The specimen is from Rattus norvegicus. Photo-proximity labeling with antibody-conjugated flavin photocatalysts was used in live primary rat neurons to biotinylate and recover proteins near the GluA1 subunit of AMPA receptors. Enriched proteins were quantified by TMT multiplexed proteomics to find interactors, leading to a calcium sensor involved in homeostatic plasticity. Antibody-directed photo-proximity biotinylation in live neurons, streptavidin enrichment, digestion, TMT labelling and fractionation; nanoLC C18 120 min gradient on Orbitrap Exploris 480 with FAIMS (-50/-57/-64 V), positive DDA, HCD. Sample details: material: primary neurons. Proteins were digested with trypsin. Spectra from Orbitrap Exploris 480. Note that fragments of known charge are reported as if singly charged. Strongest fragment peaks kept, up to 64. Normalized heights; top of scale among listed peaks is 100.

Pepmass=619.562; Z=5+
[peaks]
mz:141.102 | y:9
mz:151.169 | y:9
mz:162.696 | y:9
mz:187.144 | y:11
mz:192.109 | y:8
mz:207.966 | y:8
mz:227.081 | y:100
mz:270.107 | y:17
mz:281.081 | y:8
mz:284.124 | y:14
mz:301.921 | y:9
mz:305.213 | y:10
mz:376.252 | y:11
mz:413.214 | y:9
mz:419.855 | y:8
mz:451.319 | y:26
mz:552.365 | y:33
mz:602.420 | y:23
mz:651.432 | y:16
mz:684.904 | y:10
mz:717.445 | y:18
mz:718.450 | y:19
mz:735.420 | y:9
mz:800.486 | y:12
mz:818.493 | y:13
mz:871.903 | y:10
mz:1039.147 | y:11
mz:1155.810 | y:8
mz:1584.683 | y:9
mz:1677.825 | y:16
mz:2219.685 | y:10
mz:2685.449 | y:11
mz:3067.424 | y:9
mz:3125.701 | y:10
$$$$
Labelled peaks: y(1) +K(+304.21) (451.319), y(2) +T (552.365), y(3) +V (651.432), b(1) +(+304.21)-A (376.252), b(3) +LL (602.420), b(4) +D (717.445), b(5) +T (818.493), b(5)-H2O (800.486), int(GPD) (270.107), int(PDA) (284.124), cleaved tag (305.213)
First choice: (+304.21)-ALLDTLQLGPDALTVHLTHEVTK(+304.21) (confidence 90%)
PTMs: a TMTpro tag on the N-terminus and a TMTpro tag on K23; Theoretical neutral mass: 3092.7731 Da; Matched intensity: 38%; Protein: Glucosidase II alpha subunit (Ganab, D3ZAN3); Protein positions: 62-84; Species: Rattus norvegicus; Neutral mass: 3092.774 Da